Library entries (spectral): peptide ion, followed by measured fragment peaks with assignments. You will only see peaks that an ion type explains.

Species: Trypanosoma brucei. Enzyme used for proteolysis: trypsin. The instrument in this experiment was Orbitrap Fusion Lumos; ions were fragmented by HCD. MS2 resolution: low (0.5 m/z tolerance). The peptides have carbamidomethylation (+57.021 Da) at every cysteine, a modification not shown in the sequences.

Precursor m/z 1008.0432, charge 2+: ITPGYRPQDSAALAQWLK
159.1; 676 = W immonium
187.2; 214 = a2
215.1; 261 = b2
260.2; 373 = y2
446.3; 578 = y3
557.4; 199 = y4-NH3
574.4; 223 = y4
629.5; 465 = b12²⁺
645.4; 349 = y5
664.4; 212 = y12²⁺
688.5; 245 = b6
721.6; 298 = b14²⁺
785.6; 236 = b7
878.7; 424 = b16²⁺
900.9; 527 = y16²⁺
951.8; 197 = y17²⁺
987.7; 257 = y9
998.9; 215 = p-H2O²⁺
1028.6; 374 = b9
1029.6; 200 = b9 isotope
1257.7; 308 = b12
1258.7; 202 = b12 isotope
1327.8; 186 = y12
1342.8; 166 = a13
1370.8; 437 = b13
1371.7; 268 = b13 isotope
1441.8; 550 = b14
1442.8; 332 = b14 isotope
1541.8; 286 = a15
1569.9; 1000 = b15
1570.9; 575 = b15 isotope
1755.9; 243 = b16
1756.9; 171 = b16 isotope
Posterior probability: 99%

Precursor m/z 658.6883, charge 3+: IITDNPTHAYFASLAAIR
175.2; 390 = y1
199.3; 1000 = a2
227.3; 256 = b2
288.3; 166 = y2
328.3; 156 = b3
430.4; 229 = y4
543.4; 147 = y5
610.4; 178 = y11²⁺
630.5; 236 = y6
701.5; 259 = y7
709.4; 211 = y13²⁺
766.7; 220 = y14²⁺
848.6; 275 = y8
849.6; 142 = y8 isotope
874.7; 753 = y16²⁺
875.5; 285 = b8-NH3
931.2; 159 = y17²⁺
1011.7; 425 = y9
1012.6; 272 = y9 isotope
1082.7; 470 = y10
1083.7; 298 = y10 isotope
1219.7; 259 = y11
1220.7; 195 = y11 isotope
Posterior probability: 99%

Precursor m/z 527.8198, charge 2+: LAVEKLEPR
157.2; 351 = a2 or y1-H2O
167.1; 97 = b2-H2O
175.2; 216 = y1
185.2; 639 = b2
272.2; 1000 = y2
284.2; 124 = b3
321.9; 189 = y5²⁺
386.4; 127 = y6²⁺
401.3; 158 = y3
413.3; 68 = b4
471.5; 328 = y8²⁺
514.4; 454 = y4
515.4; 133 = y4 isotope
642.5; 510 = y5
643.4; 191 = y5 isotope
753.5; 72 = y6-H2O
771.5; 699 = y6
772.5; 281 = y6 isotope
870.6; 362 = y7
871.6; 183 = y7 isotope
941.6; 140 = y8
942.6; 71 = y8 isotope
Posterior probability: 99%

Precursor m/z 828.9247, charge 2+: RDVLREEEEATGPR
157.1; 31 = y1-H2O
158.1; 133 = y1-NH3
175.1; 39 = y1
244.2; 21 = a2
312.1; 22 = y3-NH3
329.2; 21 = y3
353.2; 22 = b3-H2O
501.3; 83 = y5
502.4; 34 = y5 isotope
630.4; 46 = y6
640.4; 38 = b5
693.5; 125 = y12²⁺ or b12²⁺
751.1; 306 = y13²⁺
759.4; 39 = y7
769.5; 23 = b6
820.3; 1000 = p-H2O²⁺
888.5; 33 = y8
1017.6; 34 = y9
Posterior probability: 99%

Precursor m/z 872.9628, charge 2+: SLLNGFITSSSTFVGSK
147.2; 130 = y1
173.1; 781 = a2
201.1; 803 = b2
234.1; 124 = y2
291.2; 517 = y3
314.2; 192 = b3
390.3; 409 = y4
467.4; 128 = b5-H2O
468.3; 238 = b5-NH3
485.3; 188 = b5
519.3; 133 = y5-H2O
537.4; 342 = y5
614.4; 146 = b6-H2O
615.4; 202 = b6-NH3
638.4; 245 = y6
725.4; 206 = y7
812.5; 368 = y8
813.5; 177 = y8 isotope
899.5; 457 = y9
900.5; 152 = y9 isotope
1000.5; 1000 = y10
1001.6; 602 = y10 isotope
1095.6; 119 = y11-H2O
1113.7; 688 = y11
1114.6; 371 = y11 isotope
1260.7; 179 = y12
1317.8; 216 = y13
1318.8; 204 = y13 isotope
1431.8; 170 = y14
1432.9; 179 = y14 isotope
Posterior probability: 99%

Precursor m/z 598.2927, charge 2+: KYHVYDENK
110.2; 58 = H immonium
129.1; 1000 = y1-H2O
136.1; 127 = Y immonium
147.1; 86 = y1
261.2; 91 = y2
274.2; 141 = b2-H2O
292.2; 103 = b2
372.3; 52 = y3-H2O
390.3; 44 = y3
411.3; 76 = b3-H2O
429.3; 53 = b3
500.4; 42 = a4
505.3; 42 = y4
528.3; 56 = b4
589.2; 106 = p-H2O²⁺
668.4; 133 = y5
669.4; 45 = y5 isotope
767.4; 114 = y6
768.4; 44 = y6 isotope
886.5; 71 = y7-H2O
1067.5; 429 = y8
1068.6; 158 = y8 isotope
Posterior probability: 99%